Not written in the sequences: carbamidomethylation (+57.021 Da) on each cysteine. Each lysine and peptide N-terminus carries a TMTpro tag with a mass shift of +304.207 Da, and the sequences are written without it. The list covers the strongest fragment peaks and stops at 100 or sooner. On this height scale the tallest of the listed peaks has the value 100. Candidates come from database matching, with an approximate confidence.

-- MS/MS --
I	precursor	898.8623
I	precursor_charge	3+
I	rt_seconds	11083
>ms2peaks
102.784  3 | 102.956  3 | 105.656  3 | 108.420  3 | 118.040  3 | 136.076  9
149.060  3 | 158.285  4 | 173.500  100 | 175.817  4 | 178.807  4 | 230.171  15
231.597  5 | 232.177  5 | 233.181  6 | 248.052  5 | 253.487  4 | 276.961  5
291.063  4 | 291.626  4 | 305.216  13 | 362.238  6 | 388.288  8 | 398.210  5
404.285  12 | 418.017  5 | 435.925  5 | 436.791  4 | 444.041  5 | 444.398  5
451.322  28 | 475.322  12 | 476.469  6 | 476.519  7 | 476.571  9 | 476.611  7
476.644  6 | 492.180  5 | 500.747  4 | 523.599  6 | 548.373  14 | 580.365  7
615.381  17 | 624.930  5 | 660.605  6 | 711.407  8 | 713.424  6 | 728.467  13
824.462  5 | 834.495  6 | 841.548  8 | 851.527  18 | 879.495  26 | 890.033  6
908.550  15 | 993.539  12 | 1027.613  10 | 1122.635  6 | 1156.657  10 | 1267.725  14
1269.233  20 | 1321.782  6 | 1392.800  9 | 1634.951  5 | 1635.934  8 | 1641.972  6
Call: GGPVILADEIKNPAMEK [secure, 99%]
Molecular formula: C102[13C]21H207N23[15N]6O34S
Bonds covered: 12 of 16
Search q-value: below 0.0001
Protein: Arfaptin-1 (Arfip1, G5E8V9)
Protein's organism: Mus musculus
Order taken from the database: G2-V4, A7-D8, P13-A14
Identified fragments: {"451.322": "y1", "879.495": "y5", "851.527": "b11^2", "615.381": "b4", "908.550": "b12^2", "305.216": "cleaved tag", "728.467": "b5", "993.539": "y6", "1027.613": "b8", "1156.657": "b9", "711.407": "y3", "841.548": "b6", "580.365": "y2", "362.238": "b1", "834.495": "y9^2", "1122.635": "b16^2", "713.424": "y7^2"}

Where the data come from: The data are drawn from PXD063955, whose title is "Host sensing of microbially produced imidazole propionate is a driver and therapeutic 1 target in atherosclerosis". Taxonomy: Mus musculus. Peptides were produced with trypsin as the protease. Which instrument and fragmentation? Orbitrap Fusion and HCD.